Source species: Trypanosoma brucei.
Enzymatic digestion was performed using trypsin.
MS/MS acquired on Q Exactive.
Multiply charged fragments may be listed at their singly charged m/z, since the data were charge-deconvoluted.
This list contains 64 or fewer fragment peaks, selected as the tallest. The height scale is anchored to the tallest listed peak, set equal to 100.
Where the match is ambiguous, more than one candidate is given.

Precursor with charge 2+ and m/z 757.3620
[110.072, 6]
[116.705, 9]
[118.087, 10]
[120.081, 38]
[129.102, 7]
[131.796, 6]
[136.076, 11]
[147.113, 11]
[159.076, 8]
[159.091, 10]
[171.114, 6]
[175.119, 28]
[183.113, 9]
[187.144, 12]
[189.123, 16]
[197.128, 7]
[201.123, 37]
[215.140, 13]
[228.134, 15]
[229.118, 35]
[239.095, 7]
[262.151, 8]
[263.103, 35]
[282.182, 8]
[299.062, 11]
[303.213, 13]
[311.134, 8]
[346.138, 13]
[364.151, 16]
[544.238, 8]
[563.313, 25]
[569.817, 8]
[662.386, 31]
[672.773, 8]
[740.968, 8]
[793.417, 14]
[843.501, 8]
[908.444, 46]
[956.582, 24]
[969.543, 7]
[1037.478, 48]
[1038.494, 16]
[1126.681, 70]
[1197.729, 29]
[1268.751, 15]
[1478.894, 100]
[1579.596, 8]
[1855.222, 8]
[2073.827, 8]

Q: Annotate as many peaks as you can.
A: Imm-F = 120.081, y_1 = 175.119, y_2 = 262.151, b_2 = 263.103, b_3-H2O = 346.138, b_3 = 364.151, y_5 = 563.313, y_6 = 662.386, y_7 = 793.417, y_8 = 908.444, y_9 = 1037.478

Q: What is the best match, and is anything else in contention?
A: {"FDTLEDMVTSLSR": "near certain, 99%"}